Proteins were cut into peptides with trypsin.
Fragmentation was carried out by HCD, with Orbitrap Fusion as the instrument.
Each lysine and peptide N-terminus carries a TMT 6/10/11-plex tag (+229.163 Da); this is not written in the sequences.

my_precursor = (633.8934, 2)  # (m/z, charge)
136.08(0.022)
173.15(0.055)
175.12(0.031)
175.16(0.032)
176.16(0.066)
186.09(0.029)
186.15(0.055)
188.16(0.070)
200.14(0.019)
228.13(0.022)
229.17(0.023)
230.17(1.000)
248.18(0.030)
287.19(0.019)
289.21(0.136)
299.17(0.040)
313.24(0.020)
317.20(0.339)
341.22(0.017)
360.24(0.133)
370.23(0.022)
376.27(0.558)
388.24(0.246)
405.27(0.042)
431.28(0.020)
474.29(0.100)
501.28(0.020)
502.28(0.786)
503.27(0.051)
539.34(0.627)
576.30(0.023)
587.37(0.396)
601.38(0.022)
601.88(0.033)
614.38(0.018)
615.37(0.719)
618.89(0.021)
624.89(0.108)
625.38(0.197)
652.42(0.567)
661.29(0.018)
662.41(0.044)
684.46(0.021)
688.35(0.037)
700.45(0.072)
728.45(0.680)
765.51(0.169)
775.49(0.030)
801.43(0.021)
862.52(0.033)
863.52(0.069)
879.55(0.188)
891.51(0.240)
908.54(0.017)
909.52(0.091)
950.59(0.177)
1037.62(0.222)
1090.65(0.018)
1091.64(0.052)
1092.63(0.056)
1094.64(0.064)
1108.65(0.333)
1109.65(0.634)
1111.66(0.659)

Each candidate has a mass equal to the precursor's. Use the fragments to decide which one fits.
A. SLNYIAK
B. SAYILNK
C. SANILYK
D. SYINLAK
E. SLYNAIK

C, i.e. SANILYK.

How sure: 99%
Explained peaks:
136.08: immonium Y
186.09: int(AN)
200.14: int(NI-CO)
228.13: int(NI)
230.17: tag ion
289.21: a_1
299.17: int(ANI)
317.20: b_1
341.22: int(NIL)
360.24: a_2
370.23: b_2-H2O
376.27: y_1
388.24: b_2
474.29: a_3
502.28: b_3
539.34: y_2
587.37: a_4
615.37: b_4
624.89: parent-H2O++
625.38: parent-NH3++
652.42: y_3
700.45: a_5
728.45: b_5
765.51: y_4
862.52: y_5-NH3
863.52: a_6
879.55: y_5
891.51: b_6
950.59: y_6